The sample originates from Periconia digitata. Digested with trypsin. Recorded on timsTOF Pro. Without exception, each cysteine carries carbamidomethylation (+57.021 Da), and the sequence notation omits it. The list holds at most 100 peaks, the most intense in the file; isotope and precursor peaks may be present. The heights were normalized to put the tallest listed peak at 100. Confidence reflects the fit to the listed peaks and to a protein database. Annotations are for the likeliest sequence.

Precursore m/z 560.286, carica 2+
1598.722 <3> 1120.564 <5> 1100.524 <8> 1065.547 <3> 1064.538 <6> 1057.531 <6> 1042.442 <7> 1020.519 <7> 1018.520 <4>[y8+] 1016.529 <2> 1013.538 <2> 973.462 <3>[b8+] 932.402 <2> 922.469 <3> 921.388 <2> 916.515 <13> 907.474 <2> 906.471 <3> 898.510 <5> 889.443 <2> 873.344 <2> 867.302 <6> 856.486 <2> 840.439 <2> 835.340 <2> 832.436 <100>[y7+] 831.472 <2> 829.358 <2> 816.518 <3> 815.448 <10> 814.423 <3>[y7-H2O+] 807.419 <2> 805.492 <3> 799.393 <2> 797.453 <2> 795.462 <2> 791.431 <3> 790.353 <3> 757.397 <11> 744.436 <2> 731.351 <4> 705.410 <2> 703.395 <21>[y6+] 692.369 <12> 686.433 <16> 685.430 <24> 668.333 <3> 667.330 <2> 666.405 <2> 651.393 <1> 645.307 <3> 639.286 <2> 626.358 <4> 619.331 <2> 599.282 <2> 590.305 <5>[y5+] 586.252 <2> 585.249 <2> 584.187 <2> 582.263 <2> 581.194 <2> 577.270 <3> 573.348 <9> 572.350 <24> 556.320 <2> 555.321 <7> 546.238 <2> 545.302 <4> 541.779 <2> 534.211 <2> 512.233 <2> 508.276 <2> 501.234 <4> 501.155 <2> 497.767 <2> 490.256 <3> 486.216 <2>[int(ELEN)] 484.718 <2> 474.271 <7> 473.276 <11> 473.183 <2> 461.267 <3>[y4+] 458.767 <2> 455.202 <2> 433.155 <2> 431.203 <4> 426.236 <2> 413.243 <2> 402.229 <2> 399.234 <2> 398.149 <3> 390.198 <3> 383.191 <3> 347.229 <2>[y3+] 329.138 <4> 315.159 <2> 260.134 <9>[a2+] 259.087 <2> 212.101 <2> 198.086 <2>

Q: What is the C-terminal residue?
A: K, that is, lysine.

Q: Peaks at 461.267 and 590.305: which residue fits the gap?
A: With a residue mass of 129.043, glutamate (E) matches the gap of 129.038.

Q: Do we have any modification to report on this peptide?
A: No modification to report.

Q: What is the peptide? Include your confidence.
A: TWELENSIK
Confidence in the match: 99%
Looks chimeric with: DSTELVANLR (2+), giving 433.155 b4+ | 546.238 b5+ | 572.350 y5+ | 645.307 b6+ | 685.430 y6+